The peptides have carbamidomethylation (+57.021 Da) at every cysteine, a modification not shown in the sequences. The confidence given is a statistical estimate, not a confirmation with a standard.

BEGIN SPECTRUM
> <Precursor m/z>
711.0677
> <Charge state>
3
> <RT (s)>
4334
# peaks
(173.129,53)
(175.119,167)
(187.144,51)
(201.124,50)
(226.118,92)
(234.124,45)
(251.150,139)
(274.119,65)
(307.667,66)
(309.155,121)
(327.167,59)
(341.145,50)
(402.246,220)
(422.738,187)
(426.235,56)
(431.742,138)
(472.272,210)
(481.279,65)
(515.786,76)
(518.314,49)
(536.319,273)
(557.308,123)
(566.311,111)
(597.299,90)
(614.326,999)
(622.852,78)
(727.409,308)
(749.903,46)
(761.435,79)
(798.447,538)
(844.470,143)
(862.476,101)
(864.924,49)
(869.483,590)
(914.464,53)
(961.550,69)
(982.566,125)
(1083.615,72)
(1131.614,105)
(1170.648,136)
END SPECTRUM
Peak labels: y5 614.33, y8 869.48, y7 798.45, y6 727.41, b5 536.32, y3 402.25, b9-H2O(2+) 472.27, b8-H2O(2+) 422.74, y1 175.12, b8-H2O 844.47, b2 251.15, b8(2+) 431.74, y11 1170.65, y9 982.57, internal-PQT-H2O 309.16, b11-H2O(2+) 566.31, b11-H2O 1131.61, b8 862.48, internal-PQ 226.12, y5-NH3 597.30, b7 761.44, b12-H2O(2+) 622.85, b10-H2O(2+) 515.79, y10 1083.62, b9 961.55, y5(2+) 307.67, b9(2+) 481.28, internal-PQT 327.17, internal-PQTV 426.24, internal-TV-CO 173.13, internal-TV 201.12, internal-PDQ 341.15
Best hit: IHTLAPQTVSTLAAIPDQVR - firm
Elemental formula: C94H159N27O29; Monoisotopic mass: 2130.1797 Da; Intensity explained: 92%; Backbone bonds with an ion: 13 of 19; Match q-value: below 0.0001; Residues the ladder does not order: I1-H2, T3-A5, P6-Q7, P16-D17, Q18-V19

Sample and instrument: The sample was sourced from Myxococcus xanthus DK 1622. Protease used: trypsin. Recorded on Q Exactive.